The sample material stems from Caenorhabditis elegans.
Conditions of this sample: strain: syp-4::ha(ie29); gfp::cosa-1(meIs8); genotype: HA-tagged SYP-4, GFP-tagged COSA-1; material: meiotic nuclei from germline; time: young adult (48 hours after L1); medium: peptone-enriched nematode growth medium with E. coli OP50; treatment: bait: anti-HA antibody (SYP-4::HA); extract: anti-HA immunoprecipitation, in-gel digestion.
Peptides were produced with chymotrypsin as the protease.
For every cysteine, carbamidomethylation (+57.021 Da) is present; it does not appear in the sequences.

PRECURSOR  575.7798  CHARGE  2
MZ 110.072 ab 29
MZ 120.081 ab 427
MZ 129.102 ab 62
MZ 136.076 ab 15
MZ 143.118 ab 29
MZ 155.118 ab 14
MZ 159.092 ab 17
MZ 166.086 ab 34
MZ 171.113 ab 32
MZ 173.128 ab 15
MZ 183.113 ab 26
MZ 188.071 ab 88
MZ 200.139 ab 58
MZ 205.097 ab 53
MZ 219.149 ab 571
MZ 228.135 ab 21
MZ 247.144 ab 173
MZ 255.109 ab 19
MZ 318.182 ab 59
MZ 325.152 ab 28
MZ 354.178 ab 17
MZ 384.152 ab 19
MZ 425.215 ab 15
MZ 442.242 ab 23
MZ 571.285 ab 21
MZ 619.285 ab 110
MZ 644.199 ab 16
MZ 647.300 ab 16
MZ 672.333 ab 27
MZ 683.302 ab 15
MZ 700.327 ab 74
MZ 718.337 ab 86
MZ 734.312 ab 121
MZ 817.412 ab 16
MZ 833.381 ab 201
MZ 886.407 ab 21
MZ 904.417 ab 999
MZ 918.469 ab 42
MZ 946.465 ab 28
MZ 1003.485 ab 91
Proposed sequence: FVAVDREEW
Match probability: 99%
Modifications: none | Precursor error: -0.4 ppm | Bond coverage: 6 of 8 | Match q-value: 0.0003 | Observed mass: 1149.545 Da | Order not fixed by the main ion series: R6-E8
Matched peaks: 120.081 [imm. F], 143.118 [internal-VA-CO], 159.092 [imm. W], 171.113 [internal-VA], 205.097 [y1+], 219.149 [a2+], 247.144 [b2+], 318.182 [b3+], 442.242 [internal-AVDR], 619.285 [y4+], 734.312 [y5+], 833.381 [y6+], 886.407 [y7-H2O+], 904.417 [y7+], 918.469 [a8+], 946.465 [b8+], 1003.485 [y8+]